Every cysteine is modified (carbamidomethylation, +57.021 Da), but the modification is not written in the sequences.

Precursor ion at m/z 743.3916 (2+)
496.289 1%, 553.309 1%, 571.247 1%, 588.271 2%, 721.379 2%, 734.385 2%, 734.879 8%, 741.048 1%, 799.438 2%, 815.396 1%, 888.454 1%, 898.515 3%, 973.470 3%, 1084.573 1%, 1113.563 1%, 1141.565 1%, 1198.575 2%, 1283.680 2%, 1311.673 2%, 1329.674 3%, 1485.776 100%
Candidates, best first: {"RGSTGEVGATGPAGLR": "99%"}
Molecular formula: C60H104N22O22 | Theoretical neutral mass: 1484.7696 Da | Precursor error: -0.6 ppm | Bonds covered: 9 of 15 | Stretches of unproven order: G2-T4, G5-E6, G8-A9, T10-G11, P12-A13
Peak annotations:
ion	m/z
y(9)	799.438
y(10)	898.515
y(12)	1084.573
y(15)	1329.674
b(6)	588.271
b(9)	815.396
b(11)	973.470
b(13)	1141.565
b(14)	1198.575
b(15)	1311.673
y(5)-NH3	496.289
y(6)-NH3	553.309
b(6)-NH3	571.247
a(13)	1113.563
p-H2O(2+)	734.385
p-NH3(2+)	734.879
p	1485.776

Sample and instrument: organism=Oncorhynchus mykiss. Posterior intestinal mucosa scraped, pooled from 3 fish, lysed in urea/thiourea/CHAPS buffer, FASP digestion with trypsin/Lys-C, iRT peptides spiked; microflow C18 LC on TripleTOF 5600+, information-dependent acquisition (Top-40) for library, SWATH for quantification. Experimental condition: material: posterior intestinal mucosa; treatment: Yersinia ruckeri biotype 1 (CSF007-82) bath exposure; time: 3 days post exposure; extract: FASP tryptic digest. Digestion protease: trypsin. MS/MS acquired on TripleTOF 5600.